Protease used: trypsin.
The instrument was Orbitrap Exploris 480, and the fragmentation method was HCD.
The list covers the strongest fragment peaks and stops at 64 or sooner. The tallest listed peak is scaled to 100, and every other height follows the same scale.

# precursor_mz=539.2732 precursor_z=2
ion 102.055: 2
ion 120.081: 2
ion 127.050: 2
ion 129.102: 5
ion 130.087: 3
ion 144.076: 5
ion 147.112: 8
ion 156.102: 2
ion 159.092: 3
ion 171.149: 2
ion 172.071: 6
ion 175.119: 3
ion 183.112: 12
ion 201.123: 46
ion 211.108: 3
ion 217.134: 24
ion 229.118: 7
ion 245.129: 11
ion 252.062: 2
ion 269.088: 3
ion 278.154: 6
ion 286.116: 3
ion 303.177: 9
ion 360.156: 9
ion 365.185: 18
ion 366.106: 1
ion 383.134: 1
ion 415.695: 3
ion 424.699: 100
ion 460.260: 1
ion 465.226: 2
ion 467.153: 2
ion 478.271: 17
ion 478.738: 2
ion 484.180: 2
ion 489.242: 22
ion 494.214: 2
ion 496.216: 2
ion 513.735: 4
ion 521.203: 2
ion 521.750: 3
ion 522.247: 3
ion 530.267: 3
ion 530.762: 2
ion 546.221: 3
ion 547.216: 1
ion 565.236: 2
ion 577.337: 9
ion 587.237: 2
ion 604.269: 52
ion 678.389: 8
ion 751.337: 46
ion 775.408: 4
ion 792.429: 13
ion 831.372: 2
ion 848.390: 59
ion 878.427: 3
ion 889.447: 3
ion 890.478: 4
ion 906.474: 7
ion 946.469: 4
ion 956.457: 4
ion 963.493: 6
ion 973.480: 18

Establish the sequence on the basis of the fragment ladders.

Charge 2+ and m/z 539.2732 put the neutral mass of the precursor at 1076.532 Da.

Reading the y ions from the C-terminus, with water plus a proton (19.018) as the start:
y1 147.112: +128.094 = K
y2 278.154: +131.042 = M
y3 365.185: +87.031 = S
y4 478.271: +113.086 = L/I
y5 577.337: +99.066 = V
y6 678.389: +101.052 = T
y7 792.429: +114.040 = N
y8 906.474: +114.045 = N
y9 963.493: +57.019 = G
Remainder from the last y ion to MH+: 114.05 = N

Starting from a proton (1.007), the b series reads from the N-terminus:
b2 172.071: +171.064 = possibly G + N (order not shown)
b3 286.116: +114.045 = N

Result: NGNNTVLSMK, 1076.528 Da (calculated). Telling L from I takes more than these masses.

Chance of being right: 0.99
Marked peaks: 129.102: y_1-H2O, 130.087: y_1-NH3, 144.076: a_2, 147.112: y_1, 172.071: b_2, 269.088: b_3-NH3, 278.154: y_2, 286.116: b_3, 365.185: y_3, 383.134: b_4-NH3, 460.260: y_4-H2O, 478.271: y_4, 484.180: b_5-NH3, 530.267: parent-H2O++, 530.762: parent-NH3++, 577.337: y_5, 678.389: y_6, 775.408: y_7-NH3, 792.429: y_7, 889.447: y_8-NH3, 906.474: y_8, 946.469: y_9-NH3, 963.493: y_9
Probably mixed in: EVPFDGEQR/2 at m/z 538.75, with 175.119: y_1, 229.118: b_2, 303.177: y_2, 489.242: y_4, 604.269: y_5, 751.337: y_6, 848.390: y_7